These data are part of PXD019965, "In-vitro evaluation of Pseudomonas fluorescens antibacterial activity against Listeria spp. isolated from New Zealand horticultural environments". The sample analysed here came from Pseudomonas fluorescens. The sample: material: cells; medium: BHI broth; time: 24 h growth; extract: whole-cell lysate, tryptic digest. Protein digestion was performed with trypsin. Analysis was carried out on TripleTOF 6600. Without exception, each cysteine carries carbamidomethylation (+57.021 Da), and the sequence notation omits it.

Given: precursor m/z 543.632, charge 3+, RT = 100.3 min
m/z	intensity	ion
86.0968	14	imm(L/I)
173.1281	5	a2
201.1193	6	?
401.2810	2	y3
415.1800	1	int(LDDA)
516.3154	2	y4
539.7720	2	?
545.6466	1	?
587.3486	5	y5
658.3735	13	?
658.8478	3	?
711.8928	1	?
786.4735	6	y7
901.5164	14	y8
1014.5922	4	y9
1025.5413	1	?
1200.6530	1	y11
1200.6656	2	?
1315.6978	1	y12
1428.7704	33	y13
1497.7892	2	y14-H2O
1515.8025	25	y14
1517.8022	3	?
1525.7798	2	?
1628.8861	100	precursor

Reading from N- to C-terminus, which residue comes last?
Arginine, i.e. R.

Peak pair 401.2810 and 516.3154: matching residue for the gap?
A residue mass of 115.0269, that of aspartate (D), matches the observed gap of 115.0344.

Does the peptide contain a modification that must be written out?
No modification to report.

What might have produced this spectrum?
1) LSLDDALDKAADLLR, probability 99%

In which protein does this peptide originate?
NADH-quinone oxidoreductase (BFW87_29800, A0A1T2XW66), residues 290 to 304; number of other genes with the same peptide: 2.

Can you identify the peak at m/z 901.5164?
The peak at m/z 901.5164 belongs to y8, i.e. the last 8 residues (DKAADLLR), charge 1+.

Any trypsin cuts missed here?
1 missed, following K9.

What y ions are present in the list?
y3, y4, y5, y7, y8, y9, y11, y12, y13 and y14.